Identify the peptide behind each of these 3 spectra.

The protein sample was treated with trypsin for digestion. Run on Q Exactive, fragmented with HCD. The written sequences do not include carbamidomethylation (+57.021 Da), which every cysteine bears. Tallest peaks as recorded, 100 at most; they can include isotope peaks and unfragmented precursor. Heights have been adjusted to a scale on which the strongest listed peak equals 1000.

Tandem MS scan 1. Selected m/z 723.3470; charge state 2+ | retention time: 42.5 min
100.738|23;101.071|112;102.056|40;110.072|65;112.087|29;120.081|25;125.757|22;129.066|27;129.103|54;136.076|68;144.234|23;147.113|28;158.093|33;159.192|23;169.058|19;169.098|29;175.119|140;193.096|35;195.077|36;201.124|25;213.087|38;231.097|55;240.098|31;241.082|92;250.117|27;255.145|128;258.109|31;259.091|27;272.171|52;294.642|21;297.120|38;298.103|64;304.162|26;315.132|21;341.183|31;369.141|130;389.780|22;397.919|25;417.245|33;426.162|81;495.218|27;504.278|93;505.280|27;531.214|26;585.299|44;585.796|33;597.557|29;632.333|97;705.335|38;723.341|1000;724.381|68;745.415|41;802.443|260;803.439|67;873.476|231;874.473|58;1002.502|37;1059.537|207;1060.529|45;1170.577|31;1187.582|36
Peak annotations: 175.119 y1 +R, 304.162 y2 +E, 417.245 y3 +L, 504.278 y4 +S, 632.333 y5 +Q, 745.415 y6 +L, 802.443 y7 +G, 873.476 y8 +A, 1002.502 y9 +E, 1059.537 y10 +G, 1187.582 y11 +Q, 259.091 b2 +EE, 158.093 y1-NH3, 1170.577 y11-NH3, 585.299 y11-H2O^2+, 241.082 b2-H2O, 369.141 b3-H2O, 426.162 b4-H2O, 102.056 a1, 231.097 a2, 723.341 parent^2+, 129.066 int AG, 201.124 int SL, 240.098 int EQ-H2O, 258.109 int EQ, 101.071 Q immonium, 112.087 R-NH3 immonium, 505.280 y4 isotope, 585.796 y11-H2O^2+ isotope, 803.439 y7 isotope, 874.473 y8 isotope
Leading candidate: EEQGEAGLQSLER [99%]
Bonds covered: 11 of 12

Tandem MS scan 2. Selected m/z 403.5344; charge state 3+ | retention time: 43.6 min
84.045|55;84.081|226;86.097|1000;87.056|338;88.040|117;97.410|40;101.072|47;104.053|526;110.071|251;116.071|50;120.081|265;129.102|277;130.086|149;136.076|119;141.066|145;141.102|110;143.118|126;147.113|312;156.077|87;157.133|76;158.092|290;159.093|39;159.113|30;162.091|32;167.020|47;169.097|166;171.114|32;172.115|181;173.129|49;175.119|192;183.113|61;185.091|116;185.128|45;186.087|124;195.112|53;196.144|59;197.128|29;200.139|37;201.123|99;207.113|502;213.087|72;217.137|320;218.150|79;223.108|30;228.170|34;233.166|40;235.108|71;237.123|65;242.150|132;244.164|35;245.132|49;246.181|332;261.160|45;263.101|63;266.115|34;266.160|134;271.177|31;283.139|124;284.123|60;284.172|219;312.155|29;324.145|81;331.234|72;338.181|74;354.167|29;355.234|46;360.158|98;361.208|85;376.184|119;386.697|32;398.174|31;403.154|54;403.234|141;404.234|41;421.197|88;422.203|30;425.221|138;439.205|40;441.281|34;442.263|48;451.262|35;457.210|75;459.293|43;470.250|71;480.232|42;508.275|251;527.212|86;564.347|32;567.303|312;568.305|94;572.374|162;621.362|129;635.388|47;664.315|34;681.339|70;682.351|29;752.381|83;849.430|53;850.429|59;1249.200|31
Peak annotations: 147.113 y1 +K, 284.172 y2 +H, 470.250 y3 +W, 567.303 y4 +P, 681.339 y5 +N, 752.381 y6 +A, 849.430 y7 +P, 425.221 y7^2+, 245.132 b2 +ML, 360.158 b3 +D, 457.210 b4 +P, 129.102 y1-H2O, 130.086 y1-NH3, 266.160 y2-H2O, 664.315 y5-NH3, 217.137 a2, 283.139 int PAN, 284.123 int DPA, 421.197 int PWH, 84.081 K-NH3 immonium, 86.097 L/I immonium, 87.056 N immonium, 88.040 D immonium, 104.053 M immonium, 110.071 H immonium, 159.093 W immonium, 422.203 int PWH isotope, 568.305 y4 isotope
Leading candidate: MLDPANPWHK [99%]
Bonds covered: 8 of 9

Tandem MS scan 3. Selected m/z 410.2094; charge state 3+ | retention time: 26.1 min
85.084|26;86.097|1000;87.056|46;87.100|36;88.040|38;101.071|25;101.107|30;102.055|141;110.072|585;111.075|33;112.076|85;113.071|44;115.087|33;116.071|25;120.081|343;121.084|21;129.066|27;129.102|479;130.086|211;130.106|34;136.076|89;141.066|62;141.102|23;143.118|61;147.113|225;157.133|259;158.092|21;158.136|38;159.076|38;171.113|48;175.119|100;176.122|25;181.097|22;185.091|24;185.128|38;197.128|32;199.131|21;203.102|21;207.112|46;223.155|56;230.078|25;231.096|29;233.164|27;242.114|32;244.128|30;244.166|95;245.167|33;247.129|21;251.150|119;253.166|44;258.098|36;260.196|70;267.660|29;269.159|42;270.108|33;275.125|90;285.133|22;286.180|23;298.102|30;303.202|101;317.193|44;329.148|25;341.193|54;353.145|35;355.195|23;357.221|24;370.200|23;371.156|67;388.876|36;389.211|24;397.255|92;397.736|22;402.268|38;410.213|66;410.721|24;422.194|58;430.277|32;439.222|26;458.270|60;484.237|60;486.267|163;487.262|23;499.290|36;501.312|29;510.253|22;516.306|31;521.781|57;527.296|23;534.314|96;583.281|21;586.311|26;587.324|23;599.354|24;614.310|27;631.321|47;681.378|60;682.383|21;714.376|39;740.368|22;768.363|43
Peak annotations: 147.113 y1 +K, 260.196 y2 +L, 397.255 y3 +H, 199.131 y3^2+, 534.314 y4 +H, 267.660 y4^2+, 681.378 y5 +F, 341.193 y5^2+, 397.736 y6^2+ +I, 129.102 y1-H2O, 130.086 y1-NH3, 516.306 y4-H2O, 141.066 b2-CH4SO, 242.114 b3-CH4SO, 371.156 b4-CH4SO, 484.237 b5-CH4SO, 768.363 b7-CH4SO, 388.876 parent-CH4SO^3+, 159.076 int GT, 203.102 int TE-CO, 223.155 int HL-CO, 231.096 int TE, 247.129 int HH-CO, 251.150 int HL, 275.125 int HH, 285.133 int FH, 422.194 int FHH, 86.097 L/I immonium, 101.107 K immonium, 102.055 E immonium, 110.072 H immonium, 120.081 F immonium, 87.100 L/I immonium isotope, 111.075 H immonium isotope, 121.084 F immonium isotope, 130.106 y1-H2O isotope, 389.211 parent-CH4SO^3+ isotope, 682.383 y5 isotope
Leading candidate: M(+15.99)GTEIFHHLK [99%]
Bonds covered: 6 of 9